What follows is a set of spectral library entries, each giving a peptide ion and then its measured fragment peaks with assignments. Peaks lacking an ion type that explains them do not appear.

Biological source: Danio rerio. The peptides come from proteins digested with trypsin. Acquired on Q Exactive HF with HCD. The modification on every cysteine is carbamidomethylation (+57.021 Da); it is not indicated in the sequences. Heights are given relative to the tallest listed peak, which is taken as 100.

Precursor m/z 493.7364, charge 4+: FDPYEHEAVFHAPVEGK
147.11   13 = y1
187.11   7 = y2-NH3
204.13   54 = y2
235.11   100 = a2
263.10   52 = b2
265.15   20 = y5++
315.17   28 = y3-H2O
326.17   15 = internal PVE
333.18   17 = y3
390.17   9 = internal PYE
397.21   10 = internal APVE
527.79   10 = y10++
529.30   98 = y5
538.26   14 = y14+++
570.61   78 = y15+++
600.33   46 = y6
660.84   23 = y12++
716.85   18 = y13-NH3++
722.31   10 = b12++
725.37   13 = y13++
725.86   14 = y13++ isotope
737.39   20 = y7
806.90   13 = y14++
Confidence in the match: very high, 99%